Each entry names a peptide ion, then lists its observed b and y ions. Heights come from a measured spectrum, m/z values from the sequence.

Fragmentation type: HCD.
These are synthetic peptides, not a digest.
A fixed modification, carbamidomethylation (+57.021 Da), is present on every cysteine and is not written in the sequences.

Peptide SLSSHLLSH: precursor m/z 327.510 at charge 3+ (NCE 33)
156.077 999 y1
201.123 38 b2
243.109 331 y2
303.672 165 y5++
347.188 63 y6++
356.193 133 y3
390.704 44 y7++
469.277 131 y4
606.336 25 y5

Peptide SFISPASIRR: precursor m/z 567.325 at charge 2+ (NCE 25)
175.119 678 y1
235.108 999 b2
331.220 54 y2
348.192 515 b3
350.217 750 y6++
393.733 704 y7++
435.224 381 b4
444.304 54 y3
450.275 718 y8++
523.809 116 y9++
531.336 68 y4
602.373 74 y5
699.426 863 y6
786.458 579 y7
899.542 97 y8
959.531 523 b9

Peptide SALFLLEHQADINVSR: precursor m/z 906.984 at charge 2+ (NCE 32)
159.076 105 b2
175.119 133 y1
262.151 119 y2
272.160 704 b3
361.219 62 y3
419.229 414 b4
475.262 155 y4
520.268 197 y9++
532.313 267 b5
584.789 55 y10++
588.346 535 y5
641.331 153 y11++
645.397 94 b6
697.873 163 y12++
703.373 143 y6
771.407 196 y13++
774.410 464 y7
827.949 123 y14++
863.468 30 y15++
902.469 570 y8
911.499 71 b8
1039.528 999 y9
1168.571 722 y10
1225.621 120 b11
1281.655 537 y11
1338.705 35 b12
1394.739 257 y12
1541.807 130 y13

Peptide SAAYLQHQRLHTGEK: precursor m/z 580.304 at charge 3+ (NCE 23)
147.113 36 y1
159.076 284 b2
230.114 154 b3
393.177 59 b4
420.738 11 y7++
434.225 11 y4
484.767 54 y8++
506.261 30 b5
528.273 157 b9++
553.297 101 y9++
584.815 8 b10++
617.326 185 y10++
673.868 433 y11++
684.367 9 y6
755.400 553 y12++
771.378 10 b7
790.918 999 y13++
796.900 125 b14++
826.437 48 y14++

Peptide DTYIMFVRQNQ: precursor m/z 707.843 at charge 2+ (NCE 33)
147.076 358 y1
217.082 203 b2
261.119 47 y2
380.145 476 b3
389.178 21 y3
461.732 7 y7++
493.229 197 b4
545.279 378 y4
624.270 38 b5
644.347 344 y5
771.338 12 b6
791.416 670 y6
922.456 999 y7
1026.508 49 b8
1035.540 281 y8
1154.566 25 b9
1198.604 51 y9
1268.609 33 b10

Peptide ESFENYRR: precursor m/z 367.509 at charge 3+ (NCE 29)
166.114 6 y2++
175.119 194 y1
247.645 55 y3++
304.667 378 y4++
331.220 8 y2
369.188 999 y5++
442.722 812 y6++
486.238 276 y7++
494.283 19 y3
608.326 16 y4
737.369 8 y5

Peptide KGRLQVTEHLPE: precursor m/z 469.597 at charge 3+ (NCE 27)
148.060 50 y1
245.113 999 y2
292.187 4 b5++
341.722 7 b6++
342.225 3 b3
358.197 35 y3
363.177 2 y6++
392.245 3 b7++
456.767 19 b8++
525.296 418 b9++
581.838 479 b10++
583.367 5 b5
639.844 31 y11++
682.436 4 b6
725.346 5 y6
783.484 3 b7
824.415 2 y7
912.526 20 b8
1049.585 8 b9

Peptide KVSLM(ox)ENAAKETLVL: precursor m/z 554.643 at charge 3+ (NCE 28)
132.102 999 y1
228.171 147 b2
231.170 229 y2
315.203 24 b3
428.287 36 b4
445.226 38 b8++
575.322 60 b5
609.313 139 b11++
659.837 262 b12++
704.365 57 b6
716.379 879 b13++
765.913 438 b14++
773.477 36 y7
818.408 50 b7
889.445 87 b8
960.482 259 b9
1088.577 43 b10

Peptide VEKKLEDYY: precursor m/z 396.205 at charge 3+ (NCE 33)
182.081 999 y1
229.118 286 b2
345.145 28 y2
357.213 35 b3
421.735 247 b7++
485.308 60 b4
503.266 39 b8++
544.269 13 y8++
598.392 90 b5
727.435 114 b6
842.462 101 b7

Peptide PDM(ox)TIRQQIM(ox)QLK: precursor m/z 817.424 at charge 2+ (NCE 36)
147.113 936 y1
213.087 585 b2
260.197 999 y2
360.122 200 b3
388.255 187 y3
493.740 893 b8++
535.291 481 y4
550.282 716 b9++
986.472 457 b8
1099.556 264 b9